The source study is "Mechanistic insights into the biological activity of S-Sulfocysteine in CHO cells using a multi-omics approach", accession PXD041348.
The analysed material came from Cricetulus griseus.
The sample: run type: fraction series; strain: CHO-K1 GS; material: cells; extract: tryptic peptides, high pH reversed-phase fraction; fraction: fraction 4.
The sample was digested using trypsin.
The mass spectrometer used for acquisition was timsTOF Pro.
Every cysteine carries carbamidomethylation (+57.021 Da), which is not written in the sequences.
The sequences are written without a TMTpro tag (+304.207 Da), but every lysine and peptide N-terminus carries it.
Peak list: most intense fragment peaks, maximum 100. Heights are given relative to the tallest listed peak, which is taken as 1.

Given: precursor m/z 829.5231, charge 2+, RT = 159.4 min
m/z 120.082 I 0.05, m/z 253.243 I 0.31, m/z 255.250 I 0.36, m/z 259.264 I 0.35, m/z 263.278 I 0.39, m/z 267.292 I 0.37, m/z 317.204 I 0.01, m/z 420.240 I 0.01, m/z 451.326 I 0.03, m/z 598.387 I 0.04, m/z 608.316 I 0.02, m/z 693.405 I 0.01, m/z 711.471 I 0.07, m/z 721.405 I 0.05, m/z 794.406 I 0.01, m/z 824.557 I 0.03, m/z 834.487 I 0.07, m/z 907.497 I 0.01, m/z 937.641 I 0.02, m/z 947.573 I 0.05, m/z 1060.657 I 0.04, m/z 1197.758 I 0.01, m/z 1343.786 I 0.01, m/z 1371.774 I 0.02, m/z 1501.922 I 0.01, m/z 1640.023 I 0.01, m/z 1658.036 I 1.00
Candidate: DTSLLILFK
Probability: 0.90
Mods: only the fixed ones | Calculated monoisotopic mass: 1657.0311 Da | Share of listed intensity explained: 44% | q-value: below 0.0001 | Source protein: Lupus La protein homolog (Ssb, G3GU92) | Residues the ladder does not order: T2-S3, F8-K9
Ions assigned:
immonium F	120.082
b1	420.240
y2	598.387
b3	608.316
a4	693.405
y3	711.471
b4	721.405
y4	824.557
b5	834.487
y5	937.641
b6	947.573
b7	1060.657
parent	1658.036